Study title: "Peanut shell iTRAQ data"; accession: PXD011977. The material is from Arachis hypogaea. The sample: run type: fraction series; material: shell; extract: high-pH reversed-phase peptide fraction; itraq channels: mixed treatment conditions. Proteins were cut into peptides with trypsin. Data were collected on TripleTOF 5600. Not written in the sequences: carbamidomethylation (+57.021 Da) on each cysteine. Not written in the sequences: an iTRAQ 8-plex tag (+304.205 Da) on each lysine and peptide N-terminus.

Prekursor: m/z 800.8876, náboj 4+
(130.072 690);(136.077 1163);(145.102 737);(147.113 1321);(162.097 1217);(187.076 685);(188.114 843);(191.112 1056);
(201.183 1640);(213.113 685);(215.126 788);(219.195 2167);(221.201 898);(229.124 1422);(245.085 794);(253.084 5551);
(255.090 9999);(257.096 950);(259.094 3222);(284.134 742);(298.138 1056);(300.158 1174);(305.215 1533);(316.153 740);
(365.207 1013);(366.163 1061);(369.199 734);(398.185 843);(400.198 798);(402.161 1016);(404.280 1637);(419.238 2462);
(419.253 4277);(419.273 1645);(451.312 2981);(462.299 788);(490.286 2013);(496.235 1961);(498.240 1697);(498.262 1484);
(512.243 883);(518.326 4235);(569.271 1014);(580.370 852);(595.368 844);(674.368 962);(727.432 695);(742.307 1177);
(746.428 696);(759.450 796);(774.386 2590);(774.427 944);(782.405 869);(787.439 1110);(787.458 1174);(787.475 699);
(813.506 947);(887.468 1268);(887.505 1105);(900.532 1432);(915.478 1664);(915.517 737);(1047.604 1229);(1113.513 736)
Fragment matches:
451.312	y1 +K
580.370	y2 +E
782.405	y4 +DS
404.280	b1 +V
518.326	b2 +N
915.517	b5 +PWN
887.505	a5
305.215	whole tag
Best hit: VNPWNIDAVADAMDSALEMADSEK, 90%
Modifications: only the fixed ones
Calculated mass: 3199.5627 Da
Precursor error: -12.9 ppm
Matched intensity: 15%
Source protein: alpha,alpha-trehalose-phosphate synthase (UDP-forming) (Ahy_B03g062446, A0A444ZUN3)
Species: Arachis hypogaea
Neutral mass: 3199.521 Da